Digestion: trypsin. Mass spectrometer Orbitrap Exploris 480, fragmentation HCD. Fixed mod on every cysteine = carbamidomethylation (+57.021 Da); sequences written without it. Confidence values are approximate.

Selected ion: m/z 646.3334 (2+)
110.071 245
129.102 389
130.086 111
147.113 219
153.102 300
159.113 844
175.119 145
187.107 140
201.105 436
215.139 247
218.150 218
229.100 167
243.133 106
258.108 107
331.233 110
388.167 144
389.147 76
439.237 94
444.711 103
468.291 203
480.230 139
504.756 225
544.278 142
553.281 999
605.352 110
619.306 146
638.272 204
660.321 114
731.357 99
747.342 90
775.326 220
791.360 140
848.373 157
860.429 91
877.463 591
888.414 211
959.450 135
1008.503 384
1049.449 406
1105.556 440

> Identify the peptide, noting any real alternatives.
1) SVPMGNTHHLAK, 99%

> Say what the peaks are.
110.071: immonium H
129.102: y1-H2O
130.086: y1-NH3
147.113: y1
159.113: a2
187.107: b2
201.105: PM-CO internal
218.150: y2
229.100: PM internal
331.233: y3
439.237: y8++
468.291: y4
504.756: y9++
544.278: y10-H2O++
553.281: y10++
605.352: y5
638.272: PMGNTH internal
860.429: y8-NH3
877.463: y8
1008.503: y9
1105.556: y10